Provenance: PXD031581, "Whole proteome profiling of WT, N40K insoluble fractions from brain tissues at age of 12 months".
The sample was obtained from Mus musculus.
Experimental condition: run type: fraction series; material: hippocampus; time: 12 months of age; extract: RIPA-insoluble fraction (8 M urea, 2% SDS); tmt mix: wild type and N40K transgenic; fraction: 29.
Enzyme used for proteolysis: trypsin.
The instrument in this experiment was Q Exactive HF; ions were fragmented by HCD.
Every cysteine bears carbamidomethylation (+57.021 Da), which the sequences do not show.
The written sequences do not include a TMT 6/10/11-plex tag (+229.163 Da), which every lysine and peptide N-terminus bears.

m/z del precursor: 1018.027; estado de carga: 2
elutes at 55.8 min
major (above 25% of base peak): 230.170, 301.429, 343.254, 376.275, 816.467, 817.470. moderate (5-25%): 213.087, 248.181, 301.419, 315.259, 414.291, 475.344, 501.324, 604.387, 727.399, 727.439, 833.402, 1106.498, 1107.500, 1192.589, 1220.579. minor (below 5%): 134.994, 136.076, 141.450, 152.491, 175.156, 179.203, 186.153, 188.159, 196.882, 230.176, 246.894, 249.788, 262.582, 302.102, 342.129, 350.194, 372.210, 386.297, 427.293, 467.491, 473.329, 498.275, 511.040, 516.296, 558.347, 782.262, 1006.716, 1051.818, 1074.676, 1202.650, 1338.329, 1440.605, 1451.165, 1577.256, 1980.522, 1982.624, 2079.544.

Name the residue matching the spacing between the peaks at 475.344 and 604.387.
Taking the difference yields 129.043, in agreement with glutamate (E), residue mass 129.043.

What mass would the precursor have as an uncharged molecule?
Evaluating 2 × (m/z − 1.00728) gives 2034.039 Da.

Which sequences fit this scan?
LASGCDGSEIPDEVK
Confidence: confident, 99%

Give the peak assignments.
{"intact tag": 230.17, "y(1)": 376.28, "b(1)": 343.25, "y(5)": 816.47, "b(6)": 833.40, "b(2)": 414.29, "y(3)": 604.39, "a(1)": 315.26, "y(2)": 475.34, "b(9)": 1106.50, "b(3)": 501.32, "y(9)": 1202.65, "b(4)": 558.35, "a(2)": 386.30, "a(3)": 473.33, "internal PDE": 342.13}

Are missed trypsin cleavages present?
None were missed.

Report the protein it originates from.
STE20/SPS1-related proline-alanine-rich protein kinase (Stk39, Q9Z1W9), residues 532 to 546.

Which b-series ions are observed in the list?
b1, b2, b3, b4, b6 and b9.

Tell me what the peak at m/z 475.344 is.
The signal at m/z 475.344 is annotated y(2): the last 2 residues (VK), charge 1+.